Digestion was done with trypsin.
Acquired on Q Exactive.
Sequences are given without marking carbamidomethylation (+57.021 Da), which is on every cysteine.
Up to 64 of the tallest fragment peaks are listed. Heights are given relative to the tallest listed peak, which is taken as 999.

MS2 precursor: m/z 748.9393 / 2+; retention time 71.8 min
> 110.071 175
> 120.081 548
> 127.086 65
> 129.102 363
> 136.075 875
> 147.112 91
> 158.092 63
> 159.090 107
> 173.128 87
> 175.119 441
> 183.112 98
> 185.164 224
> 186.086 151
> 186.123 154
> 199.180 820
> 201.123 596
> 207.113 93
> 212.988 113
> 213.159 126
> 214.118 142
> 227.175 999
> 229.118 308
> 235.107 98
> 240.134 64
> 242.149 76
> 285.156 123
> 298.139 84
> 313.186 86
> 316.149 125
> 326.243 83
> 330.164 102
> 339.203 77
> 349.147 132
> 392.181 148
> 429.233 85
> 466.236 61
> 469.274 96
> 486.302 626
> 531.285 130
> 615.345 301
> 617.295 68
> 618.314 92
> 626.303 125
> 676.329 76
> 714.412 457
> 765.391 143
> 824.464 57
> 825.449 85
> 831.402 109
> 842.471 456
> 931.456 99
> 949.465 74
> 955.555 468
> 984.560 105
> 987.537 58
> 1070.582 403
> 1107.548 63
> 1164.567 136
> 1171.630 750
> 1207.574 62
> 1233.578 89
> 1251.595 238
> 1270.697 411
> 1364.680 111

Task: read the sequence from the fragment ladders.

Neutral precursor mass: 1495.864 Da, from m/z 748.9393 at charge 2+.

Starting from water plus a proton (19.018), the y series reads from the C-terminus:
y1 175.119: +156.101 = R
y? 486.302: +311.183 = a gap, left open
y? 615.345: +129.043 = E
y? 714.412: +99.067 = V
y? 842.471: +128.059 = Q
y? 955.555: +113.084 = L/I
y? 1070.582: +115.027 = D
y? 1171.630: +101.048 = T
y? 1270.697: +99.067 = V
Last y ion to MH+: 226.17 = possibly L/I + L/I

Series: b; read from: N-terminus; start: a proton (1.007):
b2 227.175: +226.168 = possibly L/I + L/I
b3 326.243: +99.068 = V

These steps get as far as [226.168]VTDLQVE[311.183]R, leaving the gaps open. L is written for L/I.

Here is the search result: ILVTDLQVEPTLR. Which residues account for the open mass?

IL accounts for the 226.168 gap (calc. 226.168).
PTL accounts for the 311.183 gap (calc. 311.185).
Whole peptide: calculated 1495.861 Da, measured 1495.864.

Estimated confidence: 0.99
Fragment annotation: {"y1-NH3": 158.092, "internal VT-CO": 173.128, "y1": 175.119, "internal VT-H2O": 183.112, "internal LV-CO": 185.164, "a2": 199.180, "internal VT": 201.123, "internal LV": 213.159, "b2": 227.175, "internal DL": 229.118, "internal LQ": 242.149, "internal VTD-H2O": 298.139, "internal VTD": 316.149, "b3": 326.243, "internal TDL": 330.164, "internal LVTD": 429.233, "y4-NH3": 469.274, "y4": 486.302, "y5": 615.345, "y6": 714.412, "y7-H2O": 824.464, "y7-NH3": 825.449, "y7": 842.471, "y8": 955.555, "y9": 1070.582, "y10": 1171.630, "y11": 1270.697}